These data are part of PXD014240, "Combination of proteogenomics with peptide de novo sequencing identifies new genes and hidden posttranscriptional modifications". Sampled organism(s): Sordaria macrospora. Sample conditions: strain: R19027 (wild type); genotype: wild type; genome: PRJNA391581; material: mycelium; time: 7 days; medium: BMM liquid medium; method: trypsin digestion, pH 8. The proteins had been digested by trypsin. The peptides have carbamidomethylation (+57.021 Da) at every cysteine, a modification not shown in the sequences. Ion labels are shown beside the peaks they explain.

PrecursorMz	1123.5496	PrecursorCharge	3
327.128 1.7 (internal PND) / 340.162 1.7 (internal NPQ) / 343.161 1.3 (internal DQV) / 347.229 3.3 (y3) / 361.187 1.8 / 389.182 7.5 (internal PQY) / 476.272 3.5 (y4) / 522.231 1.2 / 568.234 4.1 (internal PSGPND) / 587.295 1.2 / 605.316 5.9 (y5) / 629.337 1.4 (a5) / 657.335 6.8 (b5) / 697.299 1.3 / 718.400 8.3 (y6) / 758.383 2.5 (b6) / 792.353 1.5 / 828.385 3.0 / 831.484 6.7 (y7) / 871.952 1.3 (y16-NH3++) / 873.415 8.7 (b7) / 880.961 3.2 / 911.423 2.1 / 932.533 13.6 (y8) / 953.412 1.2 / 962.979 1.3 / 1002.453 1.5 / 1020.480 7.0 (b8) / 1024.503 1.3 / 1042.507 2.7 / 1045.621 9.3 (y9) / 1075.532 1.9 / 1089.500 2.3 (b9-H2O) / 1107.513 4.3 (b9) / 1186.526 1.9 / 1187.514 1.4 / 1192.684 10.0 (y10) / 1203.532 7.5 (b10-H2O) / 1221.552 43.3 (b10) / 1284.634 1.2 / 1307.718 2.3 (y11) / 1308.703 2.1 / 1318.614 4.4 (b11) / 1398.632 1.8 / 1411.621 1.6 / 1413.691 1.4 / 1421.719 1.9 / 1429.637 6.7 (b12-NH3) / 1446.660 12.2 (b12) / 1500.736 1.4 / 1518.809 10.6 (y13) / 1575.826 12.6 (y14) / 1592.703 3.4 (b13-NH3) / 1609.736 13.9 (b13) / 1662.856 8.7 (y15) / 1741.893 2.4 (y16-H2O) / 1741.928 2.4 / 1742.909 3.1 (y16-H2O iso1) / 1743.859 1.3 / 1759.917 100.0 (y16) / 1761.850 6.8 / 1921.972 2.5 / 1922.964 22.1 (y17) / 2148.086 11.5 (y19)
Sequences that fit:
  KWDQVTDFSNPQYPSGPNDFLTLLEESLK	99%
Modifications: none; Bond coverage: 21 of 28; Source protein: Peroxisomal hydratase-dehydrogenase-epimerase (SMACR_09269, A0A8S8ZHD1); Position in protein: 272-300; Protein's organism: Sordaria macrospora; Observed mass: 3367.627 Da; Residues the ladder does not order: K1-V5, P17-N18, S27-K29